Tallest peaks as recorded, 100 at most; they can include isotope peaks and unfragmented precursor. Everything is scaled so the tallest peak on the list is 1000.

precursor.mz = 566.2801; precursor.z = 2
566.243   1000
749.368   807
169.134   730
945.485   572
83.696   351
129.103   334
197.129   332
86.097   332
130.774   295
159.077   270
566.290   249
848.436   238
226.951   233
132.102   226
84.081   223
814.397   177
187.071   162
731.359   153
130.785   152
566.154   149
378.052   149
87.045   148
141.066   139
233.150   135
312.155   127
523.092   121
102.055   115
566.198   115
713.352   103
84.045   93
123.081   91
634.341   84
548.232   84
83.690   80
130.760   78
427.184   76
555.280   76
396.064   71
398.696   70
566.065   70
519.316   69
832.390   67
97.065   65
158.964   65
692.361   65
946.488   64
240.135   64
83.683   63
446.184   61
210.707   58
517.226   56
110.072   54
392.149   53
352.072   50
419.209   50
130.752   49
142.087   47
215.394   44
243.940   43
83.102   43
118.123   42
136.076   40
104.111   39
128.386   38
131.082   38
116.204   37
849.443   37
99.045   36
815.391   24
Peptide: GEPVDDKSATL
Chance of being right: 99%
Elemental formula: C47H78N12O20
Calculated mass: 1130.5455 Da
Precursor error: +0.1 ppm
Explained intensity: 37%
Source protein: Dynamin-1-like protein (DNM1L, O00429)
Location: 323-333
Organism: Homo sapiens
Order not shown by the fragments: G1-E2, K7-A9
Fragment annotation: y7 749.368, y9 945.485, L/I immonium 86.097, a2 159.077, y8 848.436, y1 132.102, K-NH3 immonium 84.081, b2 187.071, y7-H2O 731.359, y2 233.150, internal PVD 312.155, E immonium 102.055, E-H2O immonium 84.045, y6 634.341, internal PVDD 427.184, internal PVDDK 555.280, y5 519.316, y9 M+1 946.488, y8 M+1 849.443

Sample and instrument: The specimen is from Homo sapiens. The sample: material: leukemic blasts; clinical group: acute myeloid leukemia; extract: MHC class I peptides. No enzymatic digestion preceded the measurement of these peptides. The data come from Q Exactive HF.